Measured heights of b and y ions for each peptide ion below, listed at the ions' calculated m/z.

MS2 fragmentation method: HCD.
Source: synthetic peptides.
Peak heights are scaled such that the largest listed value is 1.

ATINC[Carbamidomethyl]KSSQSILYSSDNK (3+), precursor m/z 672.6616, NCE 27
m_z=147.113 h=0.085 label=y1
m_z=173.092 h=0.199 label=b2
m_z=261.156 h=0.179 label=y2
m_z=286.176 h=0.018 label=b3
m_z=357.159 h=0.036 label=y6 2+
m_z=376.183 h=0.038 label=y3
m_z=400.219 h=0.035 label=b4
m_z=413.701 h=0.029 label=y7 2+
m_z=463.215 h=0.140 label=y4
m_z=495.737 h=0.048 label=b9 2+
m_z=513.759 h=0.018 label=y9 2+
m_z=539.253 h=0.186 label=b10 2+
m_z=550.247 h=0.415 label=y5
m_z=560.250 h=0.031 label=b5
m_z=577.788 h=0.043 label=y10 2+
m_z=595.795 h=0.057 label=b11 2+
m_z=652.337 h=0.063 label=b12 2+
m_z=664.820 h=0.043 label=y12 2+
m_z=688.345 h=0.030 label=b6
m_z=713.310 h=1.000 label=y6
m_z=728.868 h=0.038 label=y13 2+
m_z=775.377 h=0.043 label=b7
m_z=808.883 h=0.103 label=y14 2+
m_z=826.394 h=0.852 label=y7
m_z=862.409 h=0.053 label=b8
m_z=865.904 h=0.290 label=y15 2+
m_z=922.446 h=0.221 label=y16 2+
m_z=939.478 h=0.114 label=y8
m_z=972.970 h=0.051 label=y17 2+
m_z=990.467 h=0.038 label=b9
m_z=1026.510 h=0.160 label=y9
m_z=1077.499 h=0.119 label=b10
m_z=1190.583 h=0.062 label=b11
m_z=1328.633 h=0.033 label=y12

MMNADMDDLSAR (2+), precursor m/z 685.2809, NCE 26
m_z=175.119 h=0.241 label=y1
m_z=263.088 h=0.440 label=b2
m_z=333.188 h=0.116 label=y3
m_z=377.131 h=0.288 label=b3
m_z=446.272 h=0.069 label=y4
m_z=448.168 h=0.195 label=b4
m_z=561.299 h=0.107 label=y5
m_z=563.195 h=0.068 label=b5
m_z=676.326 h=0.951 label=y6
m_z=807.367 h=0.460 label=y7
m_z=922.393 h=0.819 label=y8
m_z=993.431 h=0.509 label=y9
m_z=1107.474 h=1.000 label=y10

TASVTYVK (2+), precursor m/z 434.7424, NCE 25
m_z=147.113 h=0.050 label=y1
m_z=173.092 h=0.374 label=b2
m_z=246.181 h=0.036 label=y2
m_z=260.124 h=0.036 label=b3
m_z=348.700 h=0.008 label=y6 2+
m_z=409.245 h=0.042 label=y3
m_z=510.292 h=0.154 label=y4
m_z=609.361 h=0.097 label=y5
m_z=696.393 h=1.000 label=y6
m_z=767.430 h=0.134 label=y7

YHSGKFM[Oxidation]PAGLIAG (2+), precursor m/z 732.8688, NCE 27
m_z=147.076 h=0.045 label=y2
m_z=260.160 h=0.083 label=y3
m_z=301.130 h=0.625 label=b2
m_z=373.245 h=0.007 label=y4
m_z=388.162 h=0.081 label=b3
m_z=430.266 h=0.006 label=y5
m_z=434.195 h=0.013 label=b7 2+
m_z=445.183 h=0.007 label=b4
m_z=518.239 h=0.067 label=b9 2+
m_z=546.750 h=0.143 label=b10 2+
m_z=573.278 h=0.022 label=b5
m_z=598.356 h=0.117 label=y7
m_z=603.292 h=1.000 label=b11 2+
m_z=651.337 h=0.129 label=y13 2+
m_z=659.834 h=0.560 label=b12 2+
m_z=695.353 h=0.257 label=b13 2+
m_z=720.346 h=0.024 label=b6
m_z=745.391 h=0.011 label=y8
m_z=867.382 h=0.138 label=b7
m_z=892.460 h=0.006 label=y9
m_z=964.435 h=0.006 label=b8
m_z=1035.472 h=0.048 label=b9
m_z=1077.576 h=0.033 label=y11
m_z=1092.493 h=0.033 label=b10
m_z=1164.608 h=0.181 label=y12
m_z=1205.577 h=0.127 label=b11
m_z=1318.661 h=0.012 label=b12

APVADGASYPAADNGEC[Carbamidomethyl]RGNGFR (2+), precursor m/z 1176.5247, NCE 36
m_z=169.097 h=0.232 label=b2
m_z=175.119 h=0.239 label=y1
m_z=268.166 h=0.283 label=b3
m_z=339.203 h=0.101 label=b4
m_z=379.209 h=0.086 label=y3
m_z=454.230 h=0.065 label=b5
m_z=493.252 h=0.087 label=y4
m_z=511.251 h=0.111 label=b6
m_z=550.273 h=0.222 label=y5
m_z=582.288 h=0.047 label=b7
m_z=669.320 h=0.065 label=b8
m_z=760.837 h=0.165 label=y14 2+
m_z=832.384 h=0.058 label=b9
m_z=842.368 h=0.081 label=y15 2+
m_z=866.405 h=0.077 label=y7
m_z=949.914 h=1.000 label=y18 2+
m_z=1166.512 h=0.212 label=y10
m_z=1486.645 h=0.085 label=b16

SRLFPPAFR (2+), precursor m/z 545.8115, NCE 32
m_z=175.119 h=1.000 label=y1
m_z=244.140 h=0.250 label=b2
m_z=294.169 h=0.095 label=y5 2+
m_z=301.176 h=0.142 label=b5 2+
m_z=349.703 h=0.047 label=b6 2+
m_z=357.224 h=0.087 label=b3
m_z=385.221 h=0.043 label=b7 2+
m_z=490.277 h=0.118 label=y4
m_z=504.293 h=0.332 label=b4
m_z=587.330 h=0.771 label=y5
m_z=734.398 h=0.313 label=y6
m_z=769.436 h=0.362 label=b7
m_z=847.482 h=0.528 label=y7
m_z=916.504 h=0.223 label=b8